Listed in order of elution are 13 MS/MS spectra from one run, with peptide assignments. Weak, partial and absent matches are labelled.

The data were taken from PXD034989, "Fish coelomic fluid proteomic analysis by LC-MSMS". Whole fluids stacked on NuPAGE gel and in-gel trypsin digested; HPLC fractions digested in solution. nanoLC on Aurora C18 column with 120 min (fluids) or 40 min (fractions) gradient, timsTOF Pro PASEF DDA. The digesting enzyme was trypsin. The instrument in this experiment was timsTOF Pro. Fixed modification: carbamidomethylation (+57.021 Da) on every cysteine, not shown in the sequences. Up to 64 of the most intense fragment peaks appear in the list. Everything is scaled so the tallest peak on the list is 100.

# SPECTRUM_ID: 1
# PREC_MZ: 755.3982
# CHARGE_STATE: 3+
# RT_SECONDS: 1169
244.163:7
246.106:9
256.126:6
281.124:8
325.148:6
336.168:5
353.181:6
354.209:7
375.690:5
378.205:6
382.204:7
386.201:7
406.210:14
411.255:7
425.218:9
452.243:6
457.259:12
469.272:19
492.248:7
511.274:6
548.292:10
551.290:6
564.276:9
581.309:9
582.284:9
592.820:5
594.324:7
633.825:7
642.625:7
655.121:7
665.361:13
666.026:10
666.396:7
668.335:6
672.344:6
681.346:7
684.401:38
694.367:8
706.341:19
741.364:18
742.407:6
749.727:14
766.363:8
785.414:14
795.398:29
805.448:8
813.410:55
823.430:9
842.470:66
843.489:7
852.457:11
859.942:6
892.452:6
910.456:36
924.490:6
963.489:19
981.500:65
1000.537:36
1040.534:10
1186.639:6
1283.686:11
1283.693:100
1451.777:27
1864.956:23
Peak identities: 244.163 [y2 +PK], 469.272 [y4 +PQ], 684.401 [y6 +SK], 842.470 [y8 +SA], 457.259 [y9^2+ +A], 1000.537 [y10 +S], 1186.639 [y12 +SV], 1283.693 [y13 +P], 1451.777 [y15 +PA], 1864.956 [y20], 813.410 [b9], 910.456 [b10 +P], 981.500 [b11 +A], 354.209 [y3-H2O], 452.243 [y4-NH3], 666.396 [y6-H2O], 924.490 [y20-NH3^2+], 382.204 [b4-H2O], 795.398 [b9-H2O], 892.452 [b10-H2O], 963.489 [b11-H2O], 785.414 [a9], 749.727 [parent-NH3^3+], 246.106 [internal-SAS], 256.126 [internal-PSA], 353.181 [internal-PAPS]
Hits:
- EAAKPSASAPAPSVSASASKPQPK, 0.90
Backbone bonds with an ion: 11 of 23

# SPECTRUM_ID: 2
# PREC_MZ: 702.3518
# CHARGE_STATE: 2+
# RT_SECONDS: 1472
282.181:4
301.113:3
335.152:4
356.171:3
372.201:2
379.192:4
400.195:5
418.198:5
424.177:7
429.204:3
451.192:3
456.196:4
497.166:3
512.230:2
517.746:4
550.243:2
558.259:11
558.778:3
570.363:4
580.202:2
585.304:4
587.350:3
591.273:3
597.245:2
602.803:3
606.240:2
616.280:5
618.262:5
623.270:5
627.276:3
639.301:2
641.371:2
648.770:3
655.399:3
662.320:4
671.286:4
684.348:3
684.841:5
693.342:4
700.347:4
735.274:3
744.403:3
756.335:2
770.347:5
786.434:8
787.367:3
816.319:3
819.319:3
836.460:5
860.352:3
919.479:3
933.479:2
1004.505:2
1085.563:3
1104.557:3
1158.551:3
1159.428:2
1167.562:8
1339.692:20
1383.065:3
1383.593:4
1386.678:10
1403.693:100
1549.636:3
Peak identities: 570.363 [y6], 786.434 [y8 +DT], 933.479 [y9 +M(+15.99)], 1004.505 [y10 +A], 1167.562 [y11 +Y], 400.195 [b3 +HVY], 618.262 [b5 +AM(+15.99)], 558.259 [b10^2+], 770.347 [b7-CH4SO], 816.319 [b7-H2O], 372.201 [a3], 693.342 [parent-H2O^2+], 1403.693 [parent]
Hits:
- HVYAM(+15.99)DTPLAAAK, 0.99
Backbone bonds with an ion: 6 of 12

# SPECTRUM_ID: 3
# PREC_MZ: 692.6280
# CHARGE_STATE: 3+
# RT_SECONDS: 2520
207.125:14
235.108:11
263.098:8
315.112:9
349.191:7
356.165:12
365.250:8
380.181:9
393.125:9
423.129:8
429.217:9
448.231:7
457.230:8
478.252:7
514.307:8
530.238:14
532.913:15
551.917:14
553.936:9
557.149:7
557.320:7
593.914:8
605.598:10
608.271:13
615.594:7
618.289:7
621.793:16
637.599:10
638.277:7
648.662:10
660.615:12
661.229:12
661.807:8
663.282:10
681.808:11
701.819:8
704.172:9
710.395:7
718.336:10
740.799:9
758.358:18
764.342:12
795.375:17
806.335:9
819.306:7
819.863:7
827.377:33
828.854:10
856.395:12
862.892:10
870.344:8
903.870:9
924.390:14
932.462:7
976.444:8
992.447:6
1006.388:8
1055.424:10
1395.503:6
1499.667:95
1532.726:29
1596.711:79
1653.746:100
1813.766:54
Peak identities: 924.390 [y9], 1055.424 [y10 +M], 701.819 [y13^2+ +PHL], 1499.667 [y14 +P], 1596.711 [y15 +P], 1653.746 [y16 +G], 827.377 [y16^2+], 551.917 [y16^3+], 1813.766 [y17 +C], 263.098 [b2 +DF], 423.129 [b3 +C], 1532.726 [y15-CH4SO], 795.375 [y16-CH4SO^2+], 235.108 [a2], 315.112 [internal-CGP]
Hits:
- DFCGPPPHLMNGDTM(+15.99)GGTR, 0.90
Backbone bonds with an ion: 7 of 18

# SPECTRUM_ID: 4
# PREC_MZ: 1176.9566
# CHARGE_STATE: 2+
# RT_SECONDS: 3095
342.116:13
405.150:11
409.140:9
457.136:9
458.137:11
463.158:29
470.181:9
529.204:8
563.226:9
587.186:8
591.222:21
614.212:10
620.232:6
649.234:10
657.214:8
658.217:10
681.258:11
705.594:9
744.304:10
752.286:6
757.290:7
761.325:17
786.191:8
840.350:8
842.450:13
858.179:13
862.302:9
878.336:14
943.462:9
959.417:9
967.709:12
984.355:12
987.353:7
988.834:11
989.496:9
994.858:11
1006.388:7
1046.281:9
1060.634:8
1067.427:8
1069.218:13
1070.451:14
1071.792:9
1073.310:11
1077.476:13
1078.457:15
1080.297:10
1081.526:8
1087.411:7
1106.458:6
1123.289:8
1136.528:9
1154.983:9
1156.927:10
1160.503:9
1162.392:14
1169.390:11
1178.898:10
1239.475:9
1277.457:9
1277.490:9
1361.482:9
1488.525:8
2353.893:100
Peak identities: 342.116 [y2 +YC], 457.136 [y3 +D], 657.214 [y5 +AE], 463.158 [b4], 591.222 [b5 +Q], 761.325 [b7 +GL], 1077.476 [b11], 744.304 [b7-NH3], 563.226 [a5]
Hits:
- SCNTQGLSGATCSGDTVAEDYC, 0.90
Backbone bonds with an ion: 7 of 21

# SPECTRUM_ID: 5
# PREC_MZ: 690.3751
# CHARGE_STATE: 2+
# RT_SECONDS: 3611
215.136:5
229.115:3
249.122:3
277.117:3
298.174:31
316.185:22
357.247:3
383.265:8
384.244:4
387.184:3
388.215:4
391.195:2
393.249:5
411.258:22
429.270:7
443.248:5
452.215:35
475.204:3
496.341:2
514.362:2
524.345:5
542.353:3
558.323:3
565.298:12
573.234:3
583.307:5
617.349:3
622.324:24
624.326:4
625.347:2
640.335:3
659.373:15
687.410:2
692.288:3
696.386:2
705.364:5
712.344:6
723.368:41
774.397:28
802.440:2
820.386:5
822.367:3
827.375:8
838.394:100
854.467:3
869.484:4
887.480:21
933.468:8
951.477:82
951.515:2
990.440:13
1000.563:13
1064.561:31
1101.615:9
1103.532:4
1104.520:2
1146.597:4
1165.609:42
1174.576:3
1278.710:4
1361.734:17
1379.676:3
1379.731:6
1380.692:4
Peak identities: 452.215 [y4], 565.298 [y5 +I], 622.324 [y6 +G], 723.368 [y7 +T], 838.394 [y8 +D], 951.477 [y9 +I], 1064.561 [y10 +L], 1165.609 [y11 +T], 583.307 [y11^2+], 215.136 [b2 +TL], 316.185 [b3 +T], 429.270 [b4 +L], 542.353 [b5 +I], 388.215 [y4-CH4SO], 558.323 [y6-CH4SO], 659.373 [y7-CH4SO], 774.397 [y8-CH4SO], 820.386 [y8-H2O], 887.480 [y9-CH4SO], 933.468 [y9-H2O], 1000.563 [y10-CH4SO], 1101.615 [y11-CH4SO], 298.174 [b3-H2O], 411.258 [b4-H2O], 524.345 [b5-H2O], 514.362 [a5], 1379.731 [parent], 229.115 [internal-ID], 387.184 [internal-IDTG], 443.248 [internal-TLID]
Hits:
- TLTLIDTGIGM(+15.99)TK, 0.80
- TLTIIDTGIGM(+15.99)TK, 0.15

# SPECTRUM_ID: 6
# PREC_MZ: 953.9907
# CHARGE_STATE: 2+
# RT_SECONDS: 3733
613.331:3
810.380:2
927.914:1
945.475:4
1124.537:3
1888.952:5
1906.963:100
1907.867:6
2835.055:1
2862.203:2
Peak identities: 810.380 [y7], 1124.537 [y10 +NLS], 613.331 [b6], 945.475 [parent-NH3^2+], 1906.963 [parent]
Hits:
- KAAINDGINLSGEGLCFK, 0.60
- something else, 0.40

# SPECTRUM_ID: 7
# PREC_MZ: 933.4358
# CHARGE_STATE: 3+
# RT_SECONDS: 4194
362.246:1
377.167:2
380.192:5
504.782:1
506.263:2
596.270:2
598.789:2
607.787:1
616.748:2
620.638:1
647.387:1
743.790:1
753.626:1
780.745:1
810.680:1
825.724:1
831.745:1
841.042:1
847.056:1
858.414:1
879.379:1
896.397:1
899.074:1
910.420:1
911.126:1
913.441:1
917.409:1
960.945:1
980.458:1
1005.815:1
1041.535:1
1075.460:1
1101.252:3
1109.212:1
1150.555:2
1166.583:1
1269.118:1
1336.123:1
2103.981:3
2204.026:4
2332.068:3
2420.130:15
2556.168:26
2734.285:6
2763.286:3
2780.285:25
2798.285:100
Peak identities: 377.167 [y3 +DDK], 1041.535 [y8], 2103.981 [y17], 2332.068 [y19 +EV], 2556.168 [y21 +HS], 380.192 [b3 +ELH], 596.270 [b5 +SE], 980.458 [b9], 607.787 [b11^2+ +FS], 879.379 [b15^2+], 910.420 [y7-H2O], 598.789 [b11-H2O^2+], 2798.285 [parent]
Hits:
- ELHSEVDAVFSYENHLYM(+15.99)IKDDK, 0.90
Backbone bonds with an ion: 9 of 22

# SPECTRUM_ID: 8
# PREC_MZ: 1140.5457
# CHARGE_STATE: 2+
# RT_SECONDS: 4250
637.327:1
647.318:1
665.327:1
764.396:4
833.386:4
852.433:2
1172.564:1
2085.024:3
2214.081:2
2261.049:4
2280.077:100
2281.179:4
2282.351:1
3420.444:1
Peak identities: 833.386 [y7], 1172.564 [y10 +EPL], 665.327 [b6], 764.396 [b7 +V], 647.318 [b6-H2O], 2280.077 [parent]
Hits:
- VPAFSYVSQEEPLPNSICDK, 0.60
- something else, 0.40

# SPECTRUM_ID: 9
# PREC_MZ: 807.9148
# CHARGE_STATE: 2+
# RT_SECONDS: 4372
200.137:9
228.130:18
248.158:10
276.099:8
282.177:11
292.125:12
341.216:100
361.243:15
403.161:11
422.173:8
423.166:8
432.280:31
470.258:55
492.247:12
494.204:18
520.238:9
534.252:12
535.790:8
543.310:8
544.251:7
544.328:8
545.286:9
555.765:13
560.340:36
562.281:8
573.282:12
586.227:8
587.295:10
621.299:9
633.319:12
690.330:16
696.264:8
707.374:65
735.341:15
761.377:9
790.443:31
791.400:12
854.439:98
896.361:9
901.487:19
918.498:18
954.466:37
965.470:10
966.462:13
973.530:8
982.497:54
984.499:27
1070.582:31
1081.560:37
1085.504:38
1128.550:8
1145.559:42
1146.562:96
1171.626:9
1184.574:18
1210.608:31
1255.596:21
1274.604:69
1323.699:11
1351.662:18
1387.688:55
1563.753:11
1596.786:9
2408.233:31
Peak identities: 248.158 [y2 +TK], 361.243 [y3 +L], 432.280 [y4 +A], 560.340 [y5 +Q], 707.374 [y6 +M(+15.99)], 854.439 [y7 +F], 982.497 [y8 +Q], 1145.559 [y9 +Y], 573.282 [y9^2+], 1274.604 [y10 +E], 1387.688 [y11 +L], 228.130 [b2 +NL], 341.216 [b3 +L], 470.258 [b4 +E], 633.319 [b5 +Y], 761.377 [b6 +Q], 543.310 [y5-NH3], 790.443 [y7-CH4SO], 918.498 [y8-CH4SO], 965.470 [y8-NH3], 1081.560 [y9-CH4SO], 1210.608 [y10-CH4SO], 200.137 [a2], 276.099 [internal-M(+15.99)Q], 292.125 [internal-YQ], 423.166 [internal-QFM(+15.99)], 494.204 [internal-FM(+15.99)QA], 534.252 [internal-LEYQ], 586.227 [internal-YQFM(+15.99)]
Hits:
- NLLEYQFM(+15.99)QALTK, 0.99
Backbone bonds with an ion: 10 of 12

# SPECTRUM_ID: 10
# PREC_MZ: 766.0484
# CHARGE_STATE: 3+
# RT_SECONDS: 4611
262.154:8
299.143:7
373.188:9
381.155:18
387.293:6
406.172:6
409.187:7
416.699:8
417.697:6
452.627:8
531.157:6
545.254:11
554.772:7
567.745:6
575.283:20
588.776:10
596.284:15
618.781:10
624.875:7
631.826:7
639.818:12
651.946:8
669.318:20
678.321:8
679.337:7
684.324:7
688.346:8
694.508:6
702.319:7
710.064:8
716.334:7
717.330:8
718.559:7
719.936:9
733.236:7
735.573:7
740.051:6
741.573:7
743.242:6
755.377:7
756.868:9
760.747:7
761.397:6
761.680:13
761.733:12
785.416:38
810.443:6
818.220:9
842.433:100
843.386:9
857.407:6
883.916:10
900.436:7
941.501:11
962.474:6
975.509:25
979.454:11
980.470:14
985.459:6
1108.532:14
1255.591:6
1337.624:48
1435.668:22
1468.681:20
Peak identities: 575.283 [y7], 785.416 [y9 +PL], 842.433 [y10 +G], 941.501 [y11 +V], 381.155 [b3 +DQH], 416.699 [b8^2+], 979.454 [b9 +F], 678.321 [b12^2+ +QFT], 717.330 [b7-H2O], 545.254 [b10-H2O^2+], 618.781 [b11-H2O^2+], 1337.624 [b12-H2O], 669.318 [b12-H2O^2+], 373.188 [internal-PFQ]
Hits:
- DQHIPGSPFQFTVGPLGEGGAGK, 0.90
Backbone bonds with an ion: 7 of 22

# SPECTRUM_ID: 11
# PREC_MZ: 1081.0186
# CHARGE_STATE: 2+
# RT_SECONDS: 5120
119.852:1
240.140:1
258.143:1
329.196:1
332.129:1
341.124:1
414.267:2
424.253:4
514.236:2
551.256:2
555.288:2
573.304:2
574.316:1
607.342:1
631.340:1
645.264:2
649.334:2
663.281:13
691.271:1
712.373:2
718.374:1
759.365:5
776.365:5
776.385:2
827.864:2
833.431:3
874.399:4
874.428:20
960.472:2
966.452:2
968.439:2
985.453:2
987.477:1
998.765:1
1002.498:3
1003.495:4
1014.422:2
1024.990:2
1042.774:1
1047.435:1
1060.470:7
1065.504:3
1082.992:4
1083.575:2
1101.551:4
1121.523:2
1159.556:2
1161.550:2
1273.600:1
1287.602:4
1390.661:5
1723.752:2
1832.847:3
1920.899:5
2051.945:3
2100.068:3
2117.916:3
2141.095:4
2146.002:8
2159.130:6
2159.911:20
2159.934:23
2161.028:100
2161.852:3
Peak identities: 874.428 [y7], 1002.498 [y8 +Q], 1101.551 [y9 +V], 1832.847 [y15], 573.304 [b5], 759.365 [b7 +GE], 874.399 [b8 +D], 1060.470 [b9 +W], 1159.556 [b10 +V], 1287.602 [b11 +Q], 985.453 [y8-NH3], 424.253 [b4-H2O], 555.288 [b5-H2O], 2161.028 [parent]
Hits:
- LQSIMGEDWVQPESDLWK, 0.90
Backbone bonds with an ion: 7 of 17

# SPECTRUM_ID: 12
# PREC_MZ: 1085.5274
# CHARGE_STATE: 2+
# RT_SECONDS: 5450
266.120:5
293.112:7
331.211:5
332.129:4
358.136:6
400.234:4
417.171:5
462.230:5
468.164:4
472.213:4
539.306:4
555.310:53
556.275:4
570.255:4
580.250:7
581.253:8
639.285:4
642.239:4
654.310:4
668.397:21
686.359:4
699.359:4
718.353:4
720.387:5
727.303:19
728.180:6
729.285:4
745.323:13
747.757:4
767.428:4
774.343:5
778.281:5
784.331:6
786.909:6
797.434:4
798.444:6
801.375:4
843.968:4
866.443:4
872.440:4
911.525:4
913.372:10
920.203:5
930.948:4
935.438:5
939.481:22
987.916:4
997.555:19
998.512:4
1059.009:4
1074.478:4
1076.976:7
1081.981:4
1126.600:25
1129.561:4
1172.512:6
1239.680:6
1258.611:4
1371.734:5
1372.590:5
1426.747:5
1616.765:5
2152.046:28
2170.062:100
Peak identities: 555.310 [y5], 668.397 [y6 +L], 797.434 [y7 +E], 997.555 [y9 +SI], 1126.600 [y10 +E], 1239.680 [y11 +I], 786.909 [y14^2+ +FGE], 939.481 [y17^2+ +FGT], 293.112 [b2 +EY], 745.323 [b6], 727.303 [b6-H2O], 784.331 [b7-H2O], 913.372 [b8-H2O], 2170.062 [parent]
Hits:
- EYFGTFGEIESIELPVDPK, 0.99
Backbone bonds with an ion: 9 of 18

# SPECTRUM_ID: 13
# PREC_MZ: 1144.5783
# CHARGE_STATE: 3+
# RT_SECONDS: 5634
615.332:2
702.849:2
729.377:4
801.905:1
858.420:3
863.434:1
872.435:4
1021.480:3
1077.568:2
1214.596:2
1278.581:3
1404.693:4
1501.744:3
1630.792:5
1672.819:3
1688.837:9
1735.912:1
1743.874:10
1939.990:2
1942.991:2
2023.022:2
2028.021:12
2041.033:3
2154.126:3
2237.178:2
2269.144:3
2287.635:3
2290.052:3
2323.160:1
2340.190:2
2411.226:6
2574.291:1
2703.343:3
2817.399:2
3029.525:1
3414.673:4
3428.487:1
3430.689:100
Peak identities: 615.332 [y5], 729.377 [y6 +N], 858.420 [y7 +E], 1021.480 [y8 +Y], 1278.581 [y11 +DAA], 1688.837 [y15], 2028.021 [y18 +PEL], 1404.693 [b13], 702.849 [b13^2+], 1501.744 [b14 +P], 1630.792 [b15 +E], 1743.874 [b16 +L], 872.435 [b16^2+], 1939.990 [b18 +PV], 2041.033 [b19 +T], 2154.126 [b20 +I], 1077.568 [b20^2+], 2269.144 [b21 +D], 2340.190 [b22 +A], 2411.226 [b23 +A], 2574.291 [b24 +Y], 2703.343 [b25 +E], 2817.399 [b26 +N], 863.434 [b16-H2O^2+], 2023.022 [b19-H2O], 2323.160 [b22-NH3]
Hits:
- GKPSGPM(+15.99)LVATYWPELPVTIDAAYENPLEEK, 0.90
Backbone bonds with an ion: 13 of 30